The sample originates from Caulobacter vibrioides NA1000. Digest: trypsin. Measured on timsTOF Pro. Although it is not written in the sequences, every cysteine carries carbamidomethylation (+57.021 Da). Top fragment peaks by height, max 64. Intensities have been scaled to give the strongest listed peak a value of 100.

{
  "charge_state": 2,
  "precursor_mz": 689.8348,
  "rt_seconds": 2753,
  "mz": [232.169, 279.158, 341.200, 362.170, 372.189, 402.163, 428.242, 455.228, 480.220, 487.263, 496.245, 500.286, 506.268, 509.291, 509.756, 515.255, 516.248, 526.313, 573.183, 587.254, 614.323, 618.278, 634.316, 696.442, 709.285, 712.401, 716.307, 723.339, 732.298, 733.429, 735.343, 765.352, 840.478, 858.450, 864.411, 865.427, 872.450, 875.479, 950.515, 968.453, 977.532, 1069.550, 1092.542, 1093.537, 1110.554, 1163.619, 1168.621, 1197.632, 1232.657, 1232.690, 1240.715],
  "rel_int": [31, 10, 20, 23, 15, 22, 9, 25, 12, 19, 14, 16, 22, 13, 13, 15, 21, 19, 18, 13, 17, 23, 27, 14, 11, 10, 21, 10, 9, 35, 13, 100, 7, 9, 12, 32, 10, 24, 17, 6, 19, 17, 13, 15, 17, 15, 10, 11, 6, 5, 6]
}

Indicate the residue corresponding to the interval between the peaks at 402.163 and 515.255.
They sit 113.092 apart, and that matches leucine or isoleucine (L/I) (residue mass 113.084).

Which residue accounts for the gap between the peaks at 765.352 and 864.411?
Gap 99.059: valine (V), residue mass 99.068.

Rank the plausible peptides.
(+42.01)-MIDLVFPDGSSR
Estimated confidence: confident, 99%
Other possibilities: none

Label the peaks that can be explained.
y7 (765.35); y6 (618.28); b3 (402.16); b5 (614.32); b4 (515.26); y10 M+1 (1093.54); y10 (1092.54); y8 (864.41); b7 (858.45)